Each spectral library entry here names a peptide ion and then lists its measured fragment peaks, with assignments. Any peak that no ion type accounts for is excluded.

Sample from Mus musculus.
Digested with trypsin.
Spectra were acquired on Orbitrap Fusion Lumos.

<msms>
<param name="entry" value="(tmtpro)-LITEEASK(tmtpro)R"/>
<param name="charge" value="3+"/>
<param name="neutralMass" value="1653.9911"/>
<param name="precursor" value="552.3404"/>
<mz>102.055 112.087 158.093 175.120 305.216 383.251 390.307 418.302 447.775 531.385 590.398 614.428 619.362 632.436 677.431 720.430 748.467 761.473 890.528 894.540 1023.580 1107.604 1124.633 1237.710</mz>
<intensity>29 16 18 100 73 39 29 76 20 59 13 19 15 22 17 10 14 35 26 19 21 11 60 43</intensity>
<assignment>"imm E" "imm R-17" "y1-17" "y1" "whole tag" "y4^2" "a1" "b1" "y5^2" "b2" "y2-17" "b3-18" "y8^2" "b3" "y3-17" "internal EASK(tmtpro)" "y4-17" "b4" "b5" "y5" "y6" "y7-17" "y7" "y8"</assignment>
</msms>
Probability: 99%

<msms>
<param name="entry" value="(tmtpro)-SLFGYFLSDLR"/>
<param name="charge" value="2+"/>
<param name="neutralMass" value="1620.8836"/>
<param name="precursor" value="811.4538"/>
<mz>112.088 120.081 136.076 158.094 175.120 201.124 261.160 271.178 288.204 305.216 318.183 364.250 368.160 386.205 392.246 463.218 473.234 477.332 481.244 487.322 490.264 505.332 586.318 603.347 624.400 652.401 709.422 750.415 802.445 844.493 872.487 970.508 1019.557 1117.576 1132.628 1230.645 1334.696</mz>
<intensity>2 17 12 5 28 3 2 9 100 7 2 2 7 2 15 2 2 2 2 2 2 7 1 3 3 6 15 4 2 7 16 6 7 5 1 4 2</intensity>
<assignment>"imm R-17" "imm F" "imm Y" "y1-17" "y1" "internal LS" "internal LF" "y2-17" "y2" "whole tag" "internal LFG" "a1" "internal FGY" "y3-17" "b1" "internal FLSD" "y4-17" "a2" "internal LFGY" "b2-18" "y4" "b2" "y5-17" "y5" "a3" "b3" "b4" "y6" "prec-18^2" "a5" "b5" "y8" "b6" "y9" "b7" "y10" "b9"</assignment>
</msms>
Probability: 99%

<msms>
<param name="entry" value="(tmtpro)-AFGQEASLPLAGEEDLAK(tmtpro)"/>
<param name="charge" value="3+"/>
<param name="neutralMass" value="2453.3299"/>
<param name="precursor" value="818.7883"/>
<mz>101.071 102.055 120.082 183.151 211.145 282.183 305.217 376.253 451.322 522.359 523.327 580.345 635.444 708.401 750.473 837.447 879.520 908.481 977.516 978.498 995.522 1090.602 1108.614 1346.774</mz>
<intensity>19 12 45 41 40 16 19 45 100 75 41 28 25 66 33 29 16 31 62 21 72 23 37 16</intensity>
<assignment>"imm Q" "imm E" "imm F" "internal LP-28" "internal LP" "internal PLA" "whole tag" "b1" "y1" "y2" "b2" "b3" "y3" "b4" "y4" "b5" "y5" "b6" "b7-18" "b7-17" "b7" "b8-18" "b8" "y10"</assignment>
</msms>
Probability: 99%